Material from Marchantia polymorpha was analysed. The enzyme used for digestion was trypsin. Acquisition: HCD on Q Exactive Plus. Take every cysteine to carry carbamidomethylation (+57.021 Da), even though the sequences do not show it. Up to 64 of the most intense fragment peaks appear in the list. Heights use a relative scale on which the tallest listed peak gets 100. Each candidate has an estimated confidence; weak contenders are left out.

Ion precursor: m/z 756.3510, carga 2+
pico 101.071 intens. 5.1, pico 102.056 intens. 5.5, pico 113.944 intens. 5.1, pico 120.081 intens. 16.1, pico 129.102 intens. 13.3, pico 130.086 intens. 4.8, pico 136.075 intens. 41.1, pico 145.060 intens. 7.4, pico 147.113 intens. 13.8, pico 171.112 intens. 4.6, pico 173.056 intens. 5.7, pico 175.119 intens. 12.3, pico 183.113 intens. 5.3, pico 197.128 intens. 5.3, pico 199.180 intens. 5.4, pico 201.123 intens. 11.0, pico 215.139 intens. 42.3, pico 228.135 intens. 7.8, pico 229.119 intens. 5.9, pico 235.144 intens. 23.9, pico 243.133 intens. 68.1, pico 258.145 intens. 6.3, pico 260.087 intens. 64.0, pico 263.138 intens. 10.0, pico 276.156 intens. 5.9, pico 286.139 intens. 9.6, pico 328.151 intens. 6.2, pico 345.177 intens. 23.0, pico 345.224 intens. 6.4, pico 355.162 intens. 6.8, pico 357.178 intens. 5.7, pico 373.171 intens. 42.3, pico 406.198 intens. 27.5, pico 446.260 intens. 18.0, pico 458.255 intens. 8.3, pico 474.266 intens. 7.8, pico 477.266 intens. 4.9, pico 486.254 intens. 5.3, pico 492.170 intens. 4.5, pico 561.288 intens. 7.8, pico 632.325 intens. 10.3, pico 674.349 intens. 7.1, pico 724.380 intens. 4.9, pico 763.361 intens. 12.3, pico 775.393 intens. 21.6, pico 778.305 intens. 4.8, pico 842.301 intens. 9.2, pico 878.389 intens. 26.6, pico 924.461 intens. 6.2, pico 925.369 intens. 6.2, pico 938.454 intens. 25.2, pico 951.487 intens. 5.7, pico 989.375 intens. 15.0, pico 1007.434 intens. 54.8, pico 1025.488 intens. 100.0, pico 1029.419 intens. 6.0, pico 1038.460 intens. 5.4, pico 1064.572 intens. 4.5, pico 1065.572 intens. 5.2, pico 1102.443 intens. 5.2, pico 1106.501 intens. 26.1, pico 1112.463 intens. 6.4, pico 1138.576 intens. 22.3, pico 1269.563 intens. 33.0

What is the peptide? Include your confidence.
1. LEYVEDMADGIEK | 0.99

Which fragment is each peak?
102.056 [immonium E], 129.102 [y1-H2O], 130.086 [y1-NH3], 136.075 [immonium Y], 147.113 [y1], 215.139 [a2], 243.133 [b2], 258.145 [y2-H2O], 276.156 [y2], 286.139 [internal DGI], 357.178 [internal ADGI], 406.198 [b3], 446.260 [y4], 561.288 [y5], 632.325 [y6], 763.361 [y7], 878.389 [y8], 1007.434 [y9], 1106.501 [y10], 1269.563 [y11]

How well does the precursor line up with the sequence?
The deviation from the calculated m/z of 756.3503 is +0.9 ppm.

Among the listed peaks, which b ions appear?
b2 and b3.